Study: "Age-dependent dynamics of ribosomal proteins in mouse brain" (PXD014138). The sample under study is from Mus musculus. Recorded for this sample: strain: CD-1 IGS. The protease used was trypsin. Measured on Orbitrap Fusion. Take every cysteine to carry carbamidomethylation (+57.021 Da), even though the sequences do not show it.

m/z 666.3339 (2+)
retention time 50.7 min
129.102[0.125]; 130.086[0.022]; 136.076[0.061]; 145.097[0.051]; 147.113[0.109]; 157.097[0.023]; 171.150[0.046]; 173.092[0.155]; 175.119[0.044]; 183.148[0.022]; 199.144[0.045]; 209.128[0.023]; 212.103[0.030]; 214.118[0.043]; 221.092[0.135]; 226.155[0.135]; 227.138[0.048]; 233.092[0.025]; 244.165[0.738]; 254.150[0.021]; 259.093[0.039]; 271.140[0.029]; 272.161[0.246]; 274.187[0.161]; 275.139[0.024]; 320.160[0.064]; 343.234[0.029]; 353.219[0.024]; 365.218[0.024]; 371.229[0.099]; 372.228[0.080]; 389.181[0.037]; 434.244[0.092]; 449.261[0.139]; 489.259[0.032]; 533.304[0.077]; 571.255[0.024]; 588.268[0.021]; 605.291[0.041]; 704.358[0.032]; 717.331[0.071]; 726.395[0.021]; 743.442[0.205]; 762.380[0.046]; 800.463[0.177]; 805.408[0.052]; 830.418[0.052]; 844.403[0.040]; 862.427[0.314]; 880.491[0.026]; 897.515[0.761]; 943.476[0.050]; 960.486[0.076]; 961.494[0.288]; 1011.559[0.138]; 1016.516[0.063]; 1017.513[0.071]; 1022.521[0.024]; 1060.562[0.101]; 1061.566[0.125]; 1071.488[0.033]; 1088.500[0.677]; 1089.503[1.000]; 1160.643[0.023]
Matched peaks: 244.165 [y2] | 1088.500 [b9] | 226.155 [y2-H2O] | 129.102 [y1-H2O] | 147.113 [y1] | 960.486 [y8] | 227.138 [y2-NH3] | 762.380 [b6] | 259.093 [b2] | 130.086 [y1-NH3] | 588.268 [b5-H2O] | 726.395 [y6]
Potential peptides:
  (+27.99)-TEISFRPNDPK 90%
Modifications: formylation on the N-terminus | Molecular formula: C58H90N16O20 | Mass error: +1.1 ppm | Explained intensity: 27% | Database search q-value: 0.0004 | From protein: Sodium/potassium-transporting ATPase subunit beta-1 (Atp1b1, P14094) | Position in protein: 86-96 | Species: Mus musculus | Measured neutral mass: 1330.653 Da | Order taken from the database: T1-E2, S4-F5, P7-D9